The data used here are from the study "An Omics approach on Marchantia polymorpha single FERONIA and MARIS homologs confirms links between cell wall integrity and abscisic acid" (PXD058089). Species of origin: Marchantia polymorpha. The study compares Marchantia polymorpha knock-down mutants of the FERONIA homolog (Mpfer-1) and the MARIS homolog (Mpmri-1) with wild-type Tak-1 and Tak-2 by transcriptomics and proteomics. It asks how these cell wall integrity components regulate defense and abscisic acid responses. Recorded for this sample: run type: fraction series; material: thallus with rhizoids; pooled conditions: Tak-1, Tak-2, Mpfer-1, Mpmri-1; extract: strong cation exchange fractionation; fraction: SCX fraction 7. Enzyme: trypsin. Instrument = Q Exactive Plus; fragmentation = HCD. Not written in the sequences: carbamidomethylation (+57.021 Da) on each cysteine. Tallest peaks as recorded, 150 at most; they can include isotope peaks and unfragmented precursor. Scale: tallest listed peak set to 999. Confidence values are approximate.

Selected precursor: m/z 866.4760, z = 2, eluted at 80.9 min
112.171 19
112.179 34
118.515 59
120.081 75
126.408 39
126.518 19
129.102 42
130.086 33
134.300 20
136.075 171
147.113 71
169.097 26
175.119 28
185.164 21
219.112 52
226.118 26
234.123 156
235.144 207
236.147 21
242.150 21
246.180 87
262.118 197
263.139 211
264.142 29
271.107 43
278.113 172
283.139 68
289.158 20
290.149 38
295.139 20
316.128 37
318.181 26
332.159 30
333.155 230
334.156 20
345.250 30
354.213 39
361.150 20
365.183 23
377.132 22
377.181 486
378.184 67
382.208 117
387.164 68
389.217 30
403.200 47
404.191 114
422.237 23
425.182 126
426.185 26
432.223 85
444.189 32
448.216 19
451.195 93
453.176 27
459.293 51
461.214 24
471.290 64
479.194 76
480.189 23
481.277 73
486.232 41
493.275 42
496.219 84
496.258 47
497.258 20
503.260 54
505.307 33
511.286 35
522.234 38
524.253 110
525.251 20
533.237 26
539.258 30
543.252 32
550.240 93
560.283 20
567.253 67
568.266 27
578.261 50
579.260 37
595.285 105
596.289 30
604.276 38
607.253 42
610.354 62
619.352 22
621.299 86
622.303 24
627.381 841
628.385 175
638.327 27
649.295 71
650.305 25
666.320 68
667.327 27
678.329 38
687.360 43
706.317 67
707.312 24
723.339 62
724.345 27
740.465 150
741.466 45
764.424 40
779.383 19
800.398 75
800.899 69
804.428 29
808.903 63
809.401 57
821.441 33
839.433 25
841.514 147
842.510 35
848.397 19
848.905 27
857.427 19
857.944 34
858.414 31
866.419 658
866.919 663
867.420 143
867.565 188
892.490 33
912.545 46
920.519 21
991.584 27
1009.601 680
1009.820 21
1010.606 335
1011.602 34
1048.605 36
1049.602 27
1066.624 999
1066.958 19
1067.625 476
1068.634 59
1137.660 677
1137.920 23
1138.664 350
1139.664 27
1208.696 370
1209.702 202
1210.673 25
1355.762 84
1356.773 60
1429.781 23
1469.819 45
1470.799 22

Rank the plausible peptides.
VYNFAAGPATLPANVVK
ID confidence: 99%

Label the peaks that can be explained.
* 1066.624 = y11
* 627.381 = y6
* 1009.601 = y10
* 1137.660 = y12
* 377.181 = b3
* 1067.625 = y11 iso1
* 1208.696 = y13
* 1138.664 = y12 iso1
* 1010.606 = y10 iso1
* 333.155 = int. NFA
* 263.139 = b2
* 235.144 = a2
* 1209.702 = y13 iso1
* 262.118 = int. NF
* 628.385 = y6 iso1
* 278.113 = int. YN
* 136.075 = imm(Y)
* 234.123 = int. NF-28
* 740.465 = y7
* 841.514 = y8
* 425.182 = int. YNF
* 382.208 = int. PANV
* 404.191 = int. NFAA
* 524.253 = b4
* 595.285 = b5
* 246.180 = y2
* 496.219 = int. YNFA
* 1355.762 = y14
* 120.081 = imm(F)
* 481.277 = int. PANVV
* 649.295 = b6-17
* 147.113 = y1
* 666.320 = b6
* 283.139 = int. PAN
* 378.184 = b3 iso1
* 706.317 = b7-17
* 610.354 = y6-17
* 723.339 = b7
* 1356.773 = y14 iso1
* 1068.634 = y11 iso2
* 219.112 = int. FA
* 459.293 = y4
* 578.261 = b5-17
* 496.258 = a4
* 912.545 = y9
* 741.466 = y7 iso1
* 1469.819 = y15
* 129.102 = y1-18
* 290.149 = int. FAA
* 579.260 = b5-17 iso1
* 1048.605 = y11-18
* 1011.602 = y10 iso2
* 505.307 = y10(2+)
* 130.086 = y1-17
* 596.289 = b5 iso1
* 345.250 = y3
* 264.142 = b2 iso1
* 724.345 = b7 iso1
* 991.584 = y10-18
* 1049.602 = y11-18 iso1
* 638.327 = a6
* 667.327 = b6 iso1
* 1139.664 = y12 iso2
* 226.118 = int. AGP
* 169.097 = int. PA
* 426.185 = int. YNF iso1
* 236.147 = a2 iso1
* 497.258 = a4 iso1
* 334.156 = int. NFA iso1